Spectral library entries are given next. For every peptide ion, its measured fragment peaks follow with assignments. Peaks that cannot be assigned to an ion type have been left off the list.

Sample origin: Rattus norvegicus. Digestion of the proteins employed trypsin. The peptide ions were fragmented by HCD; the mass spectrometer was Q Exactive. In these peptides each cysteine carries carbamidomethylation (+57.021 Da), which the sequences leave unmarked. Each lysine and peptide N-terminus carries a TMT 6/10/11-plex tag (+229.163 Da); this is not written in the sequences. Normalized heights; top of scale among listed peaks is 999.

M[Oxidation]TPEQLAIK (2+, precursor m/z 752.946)
230.17; 325 "intact tag"
355.16; 57 "internal PEQ"
376.28; 265 "y1"
377.20; 43 "b1"
414.25; 131 "b2-CH4SO"
478.25; 18 "b2"
489.36; 124 "y2"
539.28; 19 "internal PEQLA"
560.40; 107 "y3"
640.35; 22 "b4-CH4SO"
673.48; 85 "y4"
720.94; 999 "precursor-CH4SO++"
768.41; 55 "b5-CH4SO"
801.54; 24 "y5"
881.49; 69 "b6-CH4SO"
930.58; 16 "y6"
952.53; 124 "b7-CH4SO"
1027.63; 310 "y7"
1065.61; 77 "b8-CH4SO"
1128.68; 51 "y8"
Confidence in the match: 99%

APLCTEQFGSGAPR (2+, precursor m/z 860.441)
120.08; 39 "imm. F"
158.09; 59 "y1-NH3"
175.12; 53 "y1"
230.17; 999 "intact tag"
255.14; 206 "y2-NH3"
272.17; 123 "y2"
273.21; 417 "a1"
301.21; 443 "b1"
371.17; 55 "internal PLC"
487.26; 50 "y5"
544.28; 33 "y6"
671.38; 127 "b4"
691.35; 44 "y7"
772.43; 36 "b5"
819.41; 181 "y8"
901.46; 46 "b6"
948.45; 111 "y9"
1049.49; 61 "y10"
1209.53; 65 "y11"
1322.62; 48 "y12"
1419.67; 542 "y13"
Confidence in the match: 99%